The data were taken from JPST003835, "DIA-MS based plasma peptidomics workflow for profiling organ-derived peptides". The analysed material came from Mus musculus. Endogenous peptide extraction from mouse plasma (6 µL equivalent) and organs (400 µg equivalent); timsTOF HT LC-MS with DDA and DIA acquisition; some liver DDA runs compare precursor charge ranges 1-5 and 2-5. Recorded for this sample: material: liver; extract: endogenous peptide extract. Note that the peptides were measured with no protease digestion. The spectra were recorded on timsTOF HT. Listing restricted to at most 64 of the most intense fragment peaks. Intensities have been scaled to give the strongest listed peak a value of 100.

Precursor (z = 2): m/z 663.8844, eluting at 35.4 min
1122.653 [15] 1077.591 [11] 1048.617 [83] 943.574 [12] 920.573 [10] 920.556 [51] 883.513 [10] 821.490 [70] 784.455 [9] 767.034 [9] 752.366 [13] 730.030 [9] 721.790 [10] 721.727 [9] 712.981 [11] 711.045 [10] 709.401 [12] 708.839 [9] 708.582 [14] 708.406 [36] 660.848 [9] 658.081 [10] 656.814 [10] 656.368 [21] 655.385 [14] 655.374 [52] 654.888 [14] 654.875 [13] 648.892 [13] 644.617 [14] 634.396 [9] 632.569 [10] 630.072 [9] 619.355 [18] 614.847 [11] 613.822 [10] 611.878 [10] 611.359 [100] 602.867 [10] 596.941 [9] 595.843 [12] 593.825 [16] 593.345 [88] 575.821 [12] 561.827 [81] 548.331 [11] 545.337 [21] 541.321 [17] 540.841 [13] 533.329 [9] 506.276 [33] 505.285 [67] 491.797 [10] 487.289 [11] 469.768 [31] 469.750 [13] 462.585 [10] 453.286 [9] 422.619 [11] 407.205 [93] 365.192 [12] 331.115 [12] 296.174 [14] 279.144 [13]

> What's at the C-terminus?
That is serine (S).

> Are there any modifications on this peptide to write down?
Yes, the following: acetylation on the N-terminus.

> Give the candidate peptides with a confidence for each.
{"[+42.0106]-VHQVLYRALVS": 0.99}

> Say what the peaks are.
{"611.359": "b10++", "407.205": "b3", "593.345": "y10++", "1048.617": "y9", "561.827": "b9++", "821.490": "y7", "505.285": "b8++", "655.374": "precursor-NH3++", "920.556": "y8", "708.406": "y6", "506.276": "b4", "469.768": "b7++", "545.337": "y5", "619.355": "b5", "1122.653": "b9", "279.144": "b2", "654.875": "precursor-H2O++", "365.192": "int HQV"}